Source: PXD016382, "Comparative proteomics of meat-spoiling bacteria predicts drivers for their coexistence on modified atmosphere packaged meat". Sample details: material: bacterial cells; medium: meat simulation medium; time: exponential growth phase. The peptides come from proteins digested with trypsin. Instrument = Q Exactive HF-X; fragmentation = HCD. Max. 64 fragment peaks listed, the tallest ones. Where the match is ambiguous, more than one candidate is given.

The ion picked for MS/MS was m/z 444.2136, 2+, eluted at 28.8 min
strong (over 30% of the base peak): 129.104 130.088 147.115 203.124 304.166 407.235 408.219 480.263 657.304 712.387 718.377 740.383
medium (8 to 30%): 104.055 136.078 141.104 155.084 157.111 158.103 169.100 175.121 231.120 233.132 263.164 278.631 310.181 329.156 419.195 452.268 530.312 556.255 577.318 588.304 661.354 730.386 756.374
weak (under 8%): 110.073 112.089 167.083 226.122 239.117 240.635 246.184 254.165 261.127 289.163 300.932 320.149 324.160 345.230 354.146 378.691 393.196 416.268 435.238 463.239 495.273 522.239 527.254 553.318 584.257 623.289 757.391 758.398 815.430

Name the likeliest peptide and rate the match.
  MVTHDER (confident)

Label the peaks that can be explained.
imm(M)	104.06
imm(H)	110.07
imm(R-NH3)	112.09
y_1-H2O	157.11
y_1	175.12
a_2	203.12
b_2	231.12
y_4 2+	278.63
y_2	304.17
y_5-H2O 2+	320.15
y_5 2+	329.16
THD internal	354.15
y_6 2+	378.69
y_3	419.20
y_4	556.26
b_5	584.26
y_5	657.30
y_6	756.37